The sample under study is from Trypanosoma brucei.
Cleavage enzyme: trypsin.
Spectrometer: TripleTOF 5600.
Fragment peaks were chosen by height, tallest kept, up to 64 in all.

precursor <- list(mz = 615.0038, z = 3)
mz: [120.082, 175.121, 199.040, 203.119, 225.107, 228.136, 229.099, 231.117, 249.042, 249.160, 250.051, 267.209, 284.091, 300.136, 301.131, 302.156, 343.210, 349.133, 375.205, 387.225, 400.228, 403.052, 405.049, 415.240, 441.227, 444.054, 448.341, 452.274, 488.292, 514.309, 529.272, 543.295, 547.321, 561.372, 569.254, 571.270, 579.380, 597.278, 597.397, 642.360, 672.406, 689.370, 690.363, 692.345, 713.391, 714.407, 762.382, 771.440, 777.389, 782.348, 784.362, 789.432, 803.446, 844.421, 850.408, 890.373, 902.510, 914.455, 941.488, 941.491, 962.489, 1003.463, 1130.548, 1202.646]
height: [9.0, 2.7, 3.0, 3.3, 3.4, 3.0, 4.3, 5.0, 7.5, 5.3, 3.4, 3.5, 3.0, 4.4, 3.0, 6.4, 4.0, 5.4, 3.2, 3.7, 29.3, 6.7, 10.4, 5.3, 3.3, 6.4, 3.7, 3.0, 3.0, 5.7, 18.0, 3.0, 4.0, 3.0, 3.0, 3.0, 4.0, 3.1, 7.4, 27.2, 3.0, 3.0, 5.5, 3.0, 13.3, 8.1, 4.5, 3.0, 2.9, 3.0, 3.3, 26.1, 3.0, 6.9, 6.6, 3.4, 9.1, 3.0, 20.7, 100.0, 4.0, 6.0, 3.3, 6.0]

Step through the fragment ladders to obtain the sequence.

Precursor: m/z 615.0038; charge: 3+; neutral mass: 1841.990 Da.

Stepping through the y ions from the C-terminus, beginning from water plus a proton (19.018):
y1 175.121: +156.103 = R
y3 343.210: +168.089 = possibly A + P (order not shown)
y4 400.228: +57.018 = G
y5 529.272: +129.044 = E
y7 713.391: +184.119 = possibly A + L/I (order not shown)
y8 844.421: +131.030 = M
y9 941.488: +97.067 = P
End of the y ladder to MH+: 901.51 = a gap, not read here

b series | from N-terminus | start H+ (1.007):
b2 231.117: +230.110 = possibly E + T, or M + V (order not shown)
b3 302.156: +71.039 = A
b4 415.240: +113.084 = L/I
b5 514.309: +99.069 = V
b6 642.360: +128.051 = Q
b7 789.432: +147.072 = F
b8 902.510: +113.078 = L/I

Combined: (230.110 Da)ALVQFLPM(184.119 Da)EG(168.089 Da)R. These steps give only the mass of each gap. Any L could be I.

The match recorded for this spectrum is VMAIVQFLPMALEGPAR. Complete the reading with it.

VM accounts for the 230.110 gap (calc. 230.109).
AL accounts for the 184.119 gap (calc. 184.121).
PA accounts for the 168.089 gap (calc. 168.090).
The peptide's calculated mass is 1841.990 Da.

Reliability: 99%
Fragment ions:
imm(F): 120.082
y1: 175.121
a2: 203.119
b2: 231.117
internal PMA: 300.136
b3: 302.156
y3: 343.210
internal VQF: 375.205
y4: 400.228
b4: 415.240
b5: 514.309
y5: 529.272
b6: 642.360
y7: 713.391
y14++: 771.440
b7: 789.432
y8: 844.421
b8: 902.510
y9: 941.488